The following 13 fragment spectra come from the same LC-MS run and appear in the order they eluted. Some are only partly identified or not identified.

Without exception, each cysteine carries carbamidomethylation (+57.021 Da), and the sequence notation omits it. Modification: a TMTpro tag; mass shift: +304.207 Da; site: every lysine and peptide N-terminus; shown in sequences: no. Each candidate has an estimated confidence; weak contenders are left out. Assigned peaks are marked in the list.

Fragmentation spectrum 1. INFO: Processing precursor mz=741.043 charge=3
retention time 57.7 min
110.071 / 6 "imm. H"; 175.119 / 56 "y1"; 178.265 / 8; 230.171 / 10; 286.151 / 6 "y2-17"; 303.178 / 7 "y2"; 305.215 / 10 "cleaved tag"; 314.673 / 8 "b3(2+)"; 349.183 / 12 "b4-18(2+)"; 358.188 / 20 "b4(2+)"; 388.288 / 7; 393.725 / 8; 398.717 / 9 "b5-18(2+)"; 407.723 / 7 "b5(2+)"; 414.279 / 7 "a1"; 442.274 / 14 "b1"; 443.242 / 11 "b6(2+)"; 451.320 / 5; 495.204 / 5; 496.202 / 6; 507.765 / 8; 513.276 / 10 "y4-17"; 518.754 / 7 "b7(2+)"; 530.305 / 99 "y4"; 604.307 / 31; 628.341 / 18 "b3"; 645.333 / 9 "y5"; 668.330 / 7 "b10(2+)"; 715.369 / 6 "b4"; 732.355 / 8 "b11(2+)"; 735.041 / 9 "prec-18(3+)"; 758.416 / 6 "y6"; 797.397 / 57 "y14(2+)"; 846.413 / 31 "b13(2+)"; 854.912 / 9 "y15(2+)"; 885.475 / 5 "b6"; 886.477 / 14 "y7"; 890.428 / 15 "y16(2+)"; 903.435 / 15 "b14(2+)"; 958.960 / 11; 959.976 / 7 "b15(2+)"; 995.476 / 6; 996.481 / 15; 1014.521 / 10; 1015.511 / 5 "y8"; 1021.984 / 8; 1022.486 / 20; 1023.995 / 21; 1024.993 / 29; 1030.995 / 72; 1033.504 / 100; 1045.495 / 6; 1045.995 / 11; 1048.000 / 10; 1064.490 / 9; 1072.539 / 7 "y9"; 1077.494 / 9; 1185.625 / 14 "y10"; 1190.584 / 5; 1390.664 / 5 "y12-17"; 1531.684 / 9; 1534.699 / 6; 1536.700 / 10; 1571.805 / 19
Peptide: HADSVAELGEQIDNLQR and a sodium ion in place of a proton (+21.982 Da), position not fixed by the fragments
Match confidence: 90%

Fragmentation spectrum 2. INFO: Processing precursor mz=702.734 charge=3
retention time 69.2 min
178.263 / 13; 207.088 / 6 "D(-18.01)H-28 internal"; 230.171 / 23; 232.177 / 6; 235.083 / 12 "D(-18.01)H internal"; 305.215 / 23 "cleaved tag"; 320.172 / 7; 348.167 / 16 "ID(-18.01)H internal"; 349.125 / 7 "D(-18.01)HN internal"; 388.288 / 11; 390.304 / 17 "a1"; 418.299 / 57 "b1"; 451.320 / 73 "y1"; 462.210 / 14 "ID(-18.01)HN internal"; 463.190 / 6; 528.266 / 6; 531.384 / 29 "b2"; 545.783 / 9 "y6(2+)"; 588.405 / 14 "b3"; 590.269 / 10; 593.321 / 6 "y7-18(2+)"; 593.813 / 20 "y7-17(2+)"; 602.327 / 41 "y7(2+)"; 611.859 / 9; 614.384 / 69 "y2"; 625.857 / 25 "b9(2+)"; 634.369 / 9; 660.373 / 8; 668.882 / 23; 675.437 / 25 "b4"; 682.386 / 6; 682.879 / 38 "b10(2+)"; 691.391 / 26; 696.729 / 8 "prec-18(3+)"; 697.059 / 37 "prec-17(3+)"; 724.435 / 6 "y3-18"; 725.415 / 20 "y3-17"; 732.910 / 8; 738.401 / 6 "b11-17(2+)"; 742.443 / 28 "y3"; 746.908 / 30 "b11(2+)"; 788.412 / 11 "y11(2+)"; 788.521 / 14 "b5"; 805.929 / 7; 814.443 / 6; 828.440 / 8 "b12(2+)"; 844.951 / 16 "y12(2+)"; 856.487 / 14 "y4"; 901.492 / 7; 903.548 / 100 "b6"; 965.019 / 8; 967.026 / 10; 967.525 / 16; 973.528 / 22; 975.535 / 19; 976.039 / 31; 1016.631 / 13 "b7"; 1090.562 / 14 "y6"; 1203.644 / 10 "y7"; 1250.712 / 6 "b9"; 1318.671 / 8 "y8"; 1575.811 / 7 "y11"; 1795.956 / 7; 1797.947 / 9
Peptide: LLGSLDID(-18.01)HNQYK
Match confidence: 70%

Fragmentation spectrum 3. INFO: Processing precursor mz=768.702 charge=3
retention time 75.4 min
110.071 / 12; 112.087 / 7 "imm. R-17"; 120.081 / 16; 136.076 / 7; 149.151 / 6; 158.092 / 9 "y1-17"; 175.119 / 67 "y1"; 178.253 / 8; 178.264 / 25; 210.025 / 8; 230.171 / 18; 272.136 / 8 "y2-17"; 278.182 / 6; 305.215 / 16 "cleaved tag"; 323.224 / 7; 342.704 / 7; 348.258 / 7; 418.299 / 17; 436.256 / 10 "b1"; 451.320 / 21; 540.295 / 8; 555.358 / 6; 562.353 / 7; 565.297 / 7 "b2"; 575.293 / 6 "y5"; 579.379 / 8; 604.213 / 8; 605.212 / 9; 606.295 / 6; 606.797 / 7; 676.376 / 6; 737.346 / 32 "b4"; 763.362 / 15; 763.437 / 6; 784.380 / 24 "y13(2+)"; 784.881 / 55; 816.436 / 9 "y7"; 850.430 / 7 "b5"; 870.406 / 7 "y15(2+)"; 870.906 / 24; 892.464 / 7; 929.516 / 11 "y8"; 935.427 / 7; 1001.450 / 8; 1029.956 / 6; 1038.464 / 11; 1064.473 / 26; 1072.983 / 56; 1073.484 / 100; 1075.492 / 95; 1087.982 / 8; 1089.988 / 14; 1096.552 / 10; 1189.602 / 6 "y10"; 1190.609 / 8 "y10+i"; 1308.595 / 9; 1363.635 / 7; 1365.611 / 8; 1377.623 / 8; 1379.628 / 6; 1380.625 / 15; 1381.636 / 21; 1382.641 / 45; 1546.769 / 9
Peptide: MEGDLNEMEIQLSQANR with a sodium ion in place of a proton (+21.982 Da); the site is not settled
Match confidence: 90%

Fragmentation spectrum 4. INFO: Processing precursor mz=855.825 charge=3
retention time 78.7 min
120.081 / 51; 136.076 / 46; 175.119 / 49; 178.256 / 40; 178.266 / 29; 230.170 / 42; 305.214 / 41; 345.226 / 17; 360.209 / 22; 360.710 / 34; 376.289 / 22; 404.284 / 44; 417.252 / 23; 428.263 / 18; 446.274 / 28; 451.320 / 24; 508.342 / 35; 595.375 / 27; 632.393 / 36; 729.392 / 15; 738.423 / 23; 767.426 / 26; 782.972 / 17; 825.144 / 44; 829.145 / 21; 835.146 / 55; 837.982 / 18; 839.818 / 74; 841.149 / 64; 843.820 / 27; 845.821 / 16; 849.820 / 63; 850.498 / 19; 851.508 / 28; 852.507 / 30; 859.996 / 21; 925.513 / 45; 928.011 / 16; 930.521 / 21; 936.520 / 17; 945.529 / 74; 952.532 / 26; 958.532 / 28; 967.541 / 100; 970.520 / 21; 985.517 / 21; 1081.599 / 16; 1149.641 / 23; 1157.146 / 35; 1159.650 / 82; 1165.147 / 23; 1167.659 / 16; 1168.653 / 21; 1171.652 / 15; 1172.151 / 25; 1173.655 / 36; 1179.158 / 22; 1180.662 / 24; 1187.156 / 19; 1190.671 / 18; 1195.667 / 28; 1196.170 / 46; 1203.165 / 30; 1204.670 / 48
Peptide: not identified

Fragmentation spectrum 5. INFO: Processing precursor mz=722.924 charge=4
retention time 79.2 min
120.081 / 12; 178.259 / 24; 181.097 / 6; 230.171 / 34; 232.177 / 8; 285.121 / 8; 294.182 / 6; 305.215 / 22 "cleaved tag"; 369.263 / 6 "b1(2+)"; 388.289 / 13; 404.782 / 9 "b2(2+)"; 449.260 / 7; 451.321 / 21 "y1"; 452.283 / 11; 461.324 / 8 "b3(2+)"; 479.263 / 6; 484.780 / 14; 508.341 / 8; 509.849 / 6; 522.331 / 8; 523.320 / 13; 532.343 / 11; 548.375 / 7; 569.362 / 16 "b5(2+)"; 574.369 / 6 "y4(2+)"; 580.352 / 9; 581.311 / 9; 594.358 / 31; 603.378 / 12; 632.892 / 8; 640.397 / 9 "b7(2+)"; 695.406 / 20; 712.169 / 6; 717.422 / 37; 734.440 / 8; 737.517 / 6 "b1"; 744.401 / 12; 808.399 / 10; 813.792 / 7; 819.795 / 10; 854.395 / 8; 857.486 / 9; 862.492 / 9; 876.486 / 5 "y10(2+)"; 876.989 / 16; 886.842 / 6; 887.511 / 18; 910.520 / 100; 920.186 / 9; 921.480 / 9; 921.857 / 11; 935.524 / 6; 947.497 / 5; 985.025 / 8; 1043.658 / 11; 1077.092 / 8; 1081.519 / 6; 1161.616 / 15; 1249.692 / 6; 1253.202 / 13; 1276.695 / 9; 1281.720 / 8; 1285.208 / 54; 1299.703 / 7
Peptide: KAITDAAMMAEELKK with a sodium ion in place of a proton (+21.982 Da); the site is not settled
Match confidence: 40%

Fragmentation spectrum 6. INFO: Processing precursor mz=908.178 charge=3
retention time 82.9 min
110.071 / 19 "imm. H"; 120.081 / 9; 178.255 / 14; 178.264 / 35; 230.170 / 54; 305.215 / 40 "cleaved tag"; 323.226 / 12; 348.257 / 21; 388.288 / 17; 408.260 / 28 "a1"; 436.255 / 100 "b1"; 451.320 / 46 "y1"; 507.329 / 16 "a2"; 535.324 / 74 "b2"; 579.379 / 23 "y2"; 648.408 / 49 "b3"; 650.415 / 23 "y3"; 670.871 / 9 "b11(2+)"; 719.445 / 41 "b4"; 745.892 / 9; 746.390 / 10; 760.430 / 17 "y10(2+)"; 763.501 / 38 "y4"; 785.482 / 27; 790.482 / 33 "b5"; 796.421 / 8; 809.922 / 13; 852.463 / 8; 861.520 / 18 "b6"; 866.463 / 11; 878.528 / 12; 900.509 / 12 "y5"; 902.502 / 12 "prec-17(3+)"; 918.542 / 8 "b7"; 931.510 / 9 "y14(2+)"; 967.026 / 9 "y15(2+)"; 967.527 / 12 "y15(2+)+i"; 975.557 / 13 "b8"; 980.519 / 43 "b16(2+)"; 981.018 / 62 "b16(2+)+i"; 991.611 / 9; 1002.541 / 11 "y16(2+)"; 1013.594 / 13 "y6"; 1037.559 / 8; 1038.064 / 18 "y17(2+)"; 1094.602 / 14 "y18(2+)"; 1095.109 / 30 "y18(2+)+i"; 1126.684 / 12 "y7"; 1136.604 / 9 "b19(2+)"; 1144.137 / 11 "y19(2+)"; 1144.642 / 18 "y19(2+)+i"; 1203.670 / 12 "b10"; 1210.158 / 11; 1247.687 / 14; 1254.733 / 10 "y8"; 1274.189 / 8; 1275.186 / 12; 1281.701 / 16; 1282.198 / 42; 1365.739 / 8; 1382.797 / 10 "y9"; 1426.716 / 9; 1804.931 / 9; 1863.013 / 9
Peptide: MVLAAAGGVEHQQLLDLAQK and a sodium ion in place of a proton (+21.982 Da), position not fixed by the fragments
Match confidence: 90%

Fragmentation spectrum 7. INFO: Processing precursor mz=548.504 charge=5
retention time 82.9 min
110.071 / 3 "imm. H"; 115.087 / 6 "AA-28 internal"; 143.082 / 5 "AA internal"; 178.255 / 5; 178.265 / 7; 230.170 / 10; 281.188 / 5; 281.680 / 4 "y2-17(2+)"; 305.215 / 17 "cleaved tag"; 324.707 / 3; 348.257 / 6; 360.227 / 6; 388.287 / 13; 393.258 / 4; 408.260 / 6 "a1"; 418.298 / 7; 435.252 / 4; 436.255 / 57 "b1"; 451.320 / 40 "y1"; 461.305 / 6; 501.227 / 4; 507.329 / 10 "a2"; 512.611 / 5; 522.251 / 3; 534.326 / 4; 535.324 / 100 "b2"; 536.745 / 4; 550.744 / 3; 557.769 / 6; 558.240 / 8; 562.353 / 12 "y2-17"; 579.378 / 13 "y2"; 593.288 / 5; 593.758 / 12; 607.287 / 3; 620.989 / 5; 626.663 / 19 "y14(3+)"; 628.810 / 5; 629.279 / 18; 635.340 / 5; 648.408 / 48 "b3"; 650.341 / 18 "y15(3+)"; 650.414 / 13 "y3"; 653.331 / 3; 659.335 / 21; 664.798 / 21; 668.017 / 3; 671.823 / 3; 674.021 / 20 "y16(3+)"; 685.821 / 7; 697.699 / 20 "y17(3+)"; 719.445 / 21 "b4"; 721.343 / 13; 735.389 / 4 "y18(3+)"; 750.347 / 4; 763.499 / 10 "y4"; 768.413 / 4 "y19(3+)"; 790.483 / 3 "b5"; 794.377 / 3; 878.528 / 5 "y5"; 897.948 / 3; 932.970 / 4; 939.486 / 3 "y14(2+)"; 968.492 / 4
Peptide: MVLAAAGGVEHQQLLDLAQK with a calcium ion in place of two protons (+37.947 Da) (unlocalised)
Match confidence: 90%

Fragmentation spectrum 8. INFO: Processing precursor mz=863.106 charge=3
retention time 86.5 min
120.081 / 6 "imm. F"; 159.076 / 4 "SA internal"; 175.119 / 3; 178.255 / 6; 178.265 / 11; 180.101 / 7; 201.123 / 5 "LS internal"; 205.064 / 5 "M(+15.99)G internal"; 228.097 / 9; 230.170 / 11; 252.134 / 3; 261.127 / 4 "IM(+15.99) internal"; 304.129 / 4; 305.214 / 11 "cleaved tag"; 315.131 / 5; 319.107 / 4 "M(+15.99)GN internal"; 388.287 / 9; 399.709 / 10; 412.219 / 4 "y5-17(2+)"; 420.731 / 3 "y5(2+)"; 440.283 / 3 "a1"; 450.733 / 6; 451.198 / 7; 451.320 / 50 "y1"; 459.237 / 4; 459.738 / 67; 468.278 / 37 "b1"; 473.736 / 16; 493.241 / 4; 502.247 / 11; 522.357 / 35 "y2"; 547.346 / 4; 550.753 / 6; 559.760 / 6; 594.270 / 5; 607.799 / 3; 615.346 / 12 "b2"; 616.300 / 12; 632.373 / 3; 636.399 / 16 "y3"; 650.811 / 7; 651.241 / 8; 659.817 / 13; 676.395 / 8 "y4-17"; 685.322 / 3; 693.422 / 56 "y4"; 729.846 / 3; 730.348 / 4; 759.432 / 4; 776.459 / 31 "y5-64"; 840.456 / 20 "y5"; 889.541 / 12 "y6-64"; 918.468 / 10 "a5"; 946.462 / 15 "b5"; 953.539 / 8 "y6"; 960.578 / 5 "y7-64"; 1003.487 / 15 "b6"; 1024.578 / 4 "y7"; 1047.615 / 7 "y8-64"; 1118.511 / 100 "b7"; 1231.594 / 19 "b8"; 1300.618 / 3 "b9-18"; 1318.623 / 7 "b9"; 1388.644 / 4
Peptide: YFD(-18.01)SFGDLSSASAIM(+15.99)GNAK
Match confidence: 55%
Runners-up: YFDS(-18.01)FGDLSSASAIM(+15.99)GNAK, probability 35%
The doubt is over which residue is modified.

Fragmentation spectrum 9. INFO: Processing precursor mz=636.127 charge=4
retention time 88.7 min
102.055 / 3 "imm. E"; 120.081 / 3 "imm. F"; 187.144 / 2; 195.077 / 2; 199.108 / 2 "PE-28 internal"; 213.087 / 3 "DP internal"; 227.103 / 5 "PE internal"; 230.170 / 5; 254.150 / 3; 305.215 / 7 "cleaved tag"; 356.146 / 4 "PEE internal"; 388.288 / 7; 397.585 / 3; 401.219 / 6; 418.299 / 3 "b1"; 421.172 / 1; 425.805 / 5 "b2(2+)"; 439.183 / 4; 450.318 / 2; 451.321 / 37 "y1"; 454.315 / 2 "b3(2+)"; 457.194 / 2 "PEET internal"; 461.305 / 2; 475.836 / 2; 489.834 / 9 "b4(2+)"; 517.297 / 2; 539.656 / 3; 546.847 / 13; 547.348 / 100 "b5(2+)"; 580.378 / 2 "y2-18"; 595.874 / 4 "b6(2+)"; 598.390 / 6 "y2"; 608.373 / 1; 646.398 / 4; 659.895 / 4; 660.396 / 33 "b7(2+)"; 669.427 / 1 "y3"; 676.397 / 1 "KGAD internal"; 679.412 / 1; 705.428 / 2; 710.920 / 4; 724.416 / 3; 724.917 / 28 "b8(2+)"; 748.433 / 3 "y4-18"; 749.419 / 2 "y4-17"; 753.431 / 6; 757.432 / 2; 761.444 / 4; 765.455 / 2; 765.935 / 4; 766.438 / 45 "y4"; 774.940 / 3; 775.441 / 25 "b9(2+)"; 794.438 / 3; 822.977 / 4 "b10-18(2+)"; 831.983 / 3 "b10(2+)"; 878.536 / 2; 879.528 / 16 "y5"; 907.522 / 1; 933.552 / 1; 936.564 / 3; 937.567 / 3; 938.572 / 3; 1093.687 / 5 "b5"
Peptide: LKGADPEETILN(-17.03)AFK
Match confidence: 75%

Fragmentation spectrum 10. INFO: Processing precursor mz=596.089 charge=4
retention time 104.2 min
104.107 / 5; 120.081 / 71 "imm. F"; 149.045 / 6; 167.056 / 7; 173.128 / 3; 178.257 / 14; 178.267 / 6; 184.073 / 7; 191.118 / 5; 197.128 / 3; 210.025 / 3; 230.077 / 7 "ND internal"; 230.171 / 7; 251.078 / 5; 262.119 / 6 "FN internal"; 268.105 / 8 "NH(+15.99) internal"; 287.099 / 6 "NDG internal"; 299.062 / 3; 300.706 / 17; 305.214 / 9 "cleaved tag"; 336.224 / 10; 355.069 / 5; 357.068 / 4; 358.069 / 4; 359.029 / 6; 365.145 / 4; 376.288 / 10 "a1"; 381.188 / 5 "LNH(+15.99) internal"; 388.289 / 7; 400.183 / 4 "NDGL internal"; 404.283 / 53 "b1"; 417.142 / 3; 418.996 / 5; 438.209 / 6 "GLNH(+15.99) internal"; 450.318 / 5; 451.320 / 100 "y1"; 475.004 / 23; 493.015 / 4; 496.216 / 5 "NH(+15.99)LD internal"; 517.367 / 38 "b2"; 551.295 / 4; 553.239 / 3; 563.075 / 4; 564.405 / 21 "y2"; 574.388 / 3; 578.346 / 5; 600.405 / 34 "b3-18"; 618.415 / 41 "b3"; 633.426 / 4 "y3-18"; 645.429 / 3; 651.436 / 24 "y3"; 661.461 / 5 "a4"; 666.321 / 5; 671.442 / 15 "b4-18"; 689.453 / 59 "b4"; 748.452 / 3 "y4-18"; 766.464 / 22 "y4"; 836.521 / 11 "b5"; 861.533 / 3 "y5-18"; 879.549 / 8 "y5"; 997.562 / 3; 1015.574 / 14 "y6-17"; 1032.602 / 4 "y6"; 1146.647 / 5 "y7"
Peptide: VITAFNDGLNH(+15.99)LDSLK
Match confidence: 90%

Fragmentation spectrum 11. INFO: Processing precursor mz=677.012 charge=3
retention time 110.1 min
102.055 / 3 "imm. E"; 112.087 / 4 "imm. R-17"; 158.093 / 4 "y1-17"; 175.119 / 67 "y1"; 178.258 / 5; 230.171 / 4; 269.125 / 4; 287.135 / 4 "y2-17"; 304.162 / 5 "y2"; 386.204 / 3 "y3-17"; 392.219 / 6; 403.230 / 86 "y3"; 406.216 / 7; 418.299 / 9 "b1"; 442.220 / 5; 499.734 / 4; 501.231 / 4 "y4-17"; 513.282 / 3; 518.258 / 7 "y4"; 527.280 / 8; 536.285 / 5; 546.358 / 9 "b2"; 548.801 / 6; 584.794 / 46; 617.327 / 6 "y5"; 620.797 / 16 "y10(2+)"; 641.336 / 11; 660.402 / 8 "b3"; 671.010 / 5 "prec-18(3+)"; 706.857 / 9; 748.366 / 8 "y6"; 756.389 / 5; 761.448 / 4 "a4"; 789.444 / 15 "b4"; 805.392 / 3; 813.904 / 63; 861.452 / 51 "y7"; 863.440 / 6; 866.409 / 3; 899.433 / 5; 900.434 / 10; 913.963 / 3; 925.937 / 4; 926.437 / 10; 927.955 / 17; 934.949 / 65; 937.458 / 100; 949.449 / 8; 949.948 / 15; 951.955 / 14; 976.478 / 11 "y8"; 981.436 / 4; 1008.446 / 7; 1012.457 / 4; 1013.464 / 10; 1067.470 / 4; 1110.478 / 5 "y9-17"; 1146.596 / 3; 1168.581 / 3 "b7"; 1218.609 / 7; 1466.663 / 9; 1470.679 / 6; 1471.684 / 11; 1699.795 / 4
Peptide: LQNEIEDLMVDVER and a sodium ion in place of a proton (+21.982 Da), position not fixed by the fragments
Match confidence: 90%

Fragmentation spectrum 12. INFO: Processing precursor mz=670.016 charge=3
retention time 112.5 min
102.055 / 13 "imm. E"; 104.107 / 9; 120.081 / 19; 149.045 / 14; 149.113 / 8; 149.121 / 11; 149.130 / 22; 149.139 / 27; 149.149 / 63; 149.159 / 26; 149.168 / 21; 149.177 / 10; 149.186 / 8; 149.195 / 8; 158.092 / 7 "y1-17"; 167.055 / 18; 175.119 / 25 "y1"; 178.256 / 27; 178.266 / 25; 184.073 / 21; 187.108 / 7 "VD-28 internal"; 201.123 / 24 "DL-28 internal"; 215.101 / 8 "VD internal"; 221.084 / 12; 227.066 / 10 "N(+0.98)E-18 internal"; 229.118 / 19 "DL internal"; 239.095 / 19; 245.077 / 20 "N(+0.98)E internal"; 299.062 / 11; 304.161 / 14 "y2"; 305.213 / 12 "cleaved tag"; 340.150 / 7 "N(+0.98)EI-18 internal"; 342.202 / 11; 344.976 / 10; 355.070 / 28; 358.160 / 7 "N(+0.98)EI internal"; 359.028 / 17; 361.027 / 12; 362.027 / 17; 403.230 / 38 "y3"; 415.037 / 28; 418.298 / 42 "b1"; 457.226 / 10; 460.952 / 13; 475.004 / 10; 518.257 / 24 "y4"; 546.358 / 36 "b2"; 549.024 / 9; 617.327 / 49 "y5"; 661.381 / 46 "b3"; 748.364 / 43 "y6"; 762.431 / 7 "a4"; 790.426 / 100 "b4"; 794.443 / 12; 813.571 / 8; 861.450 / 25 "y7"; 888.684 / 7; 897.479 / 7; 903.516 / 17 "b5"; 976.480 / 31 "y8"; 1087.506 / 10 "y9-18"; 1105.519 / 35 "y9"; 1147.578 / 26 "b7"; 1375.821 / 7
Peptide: LQN(+0.98)EIEDLMVDVER
Match confidence: 99%

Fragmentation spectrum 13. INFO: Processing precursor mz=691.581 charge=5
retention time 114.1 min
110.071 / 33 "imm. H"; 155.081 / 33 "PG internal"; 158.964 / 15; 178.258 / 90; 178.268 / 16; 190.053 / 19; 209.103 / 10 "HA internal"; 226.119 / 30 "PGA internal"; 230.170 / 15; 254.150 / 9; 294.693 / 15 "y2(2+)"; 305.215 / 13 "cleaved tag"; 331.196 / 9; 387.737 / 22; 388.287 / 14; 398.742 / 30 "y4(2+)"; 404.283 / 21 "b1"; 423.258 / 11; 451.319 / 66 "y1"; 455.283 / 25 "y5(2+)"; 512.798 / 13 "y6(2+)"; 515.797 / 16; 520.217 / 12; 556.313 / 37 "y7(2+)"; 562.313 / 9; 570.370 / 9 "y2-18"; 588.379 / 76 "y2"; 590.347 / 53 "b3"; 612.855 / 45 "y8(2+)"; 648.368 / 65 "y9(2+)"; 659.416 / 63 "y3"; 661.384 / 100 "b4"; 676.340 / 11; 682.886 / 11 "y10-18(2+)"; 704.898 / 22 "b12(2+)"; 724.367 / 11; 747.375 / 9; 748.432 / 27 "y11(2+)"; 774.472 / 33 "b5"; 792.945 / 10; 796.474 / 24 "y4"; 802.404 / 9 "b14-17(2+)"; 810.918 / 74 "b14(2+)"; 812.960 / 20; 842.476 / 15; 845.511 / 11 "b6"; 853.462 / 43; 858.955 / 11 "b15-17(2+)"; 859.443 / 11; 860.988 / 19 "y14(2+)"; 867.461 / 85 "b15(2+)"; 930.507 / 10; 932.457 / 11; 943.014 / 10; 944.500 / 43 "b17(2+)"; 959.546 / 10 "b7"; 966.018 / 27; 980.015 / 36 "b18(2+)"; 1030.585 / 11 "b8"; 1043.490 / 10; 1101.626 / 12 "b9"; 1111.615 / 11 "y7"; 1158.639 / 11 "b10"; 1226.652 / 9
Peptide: VADALANAAGHLD(-18.01)DLPGALSALSDLHAHK
Match confidence: 45%
Runners-up: VADALANAAGHLDD(-18.01)LPGALSALSDLHAHK, probability 45%
The doubt is over which residue is modified.

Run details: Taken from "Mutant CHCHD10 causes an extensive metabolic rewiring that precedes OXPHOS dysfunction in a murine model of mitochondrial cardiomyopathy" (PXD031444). Source organism: Mus musculus. The sample: material: heart. Proteins were subjected to digestion with trypsin. Fragment spectra were generated by HCD and measured on Orbitrap Fusion Lumos.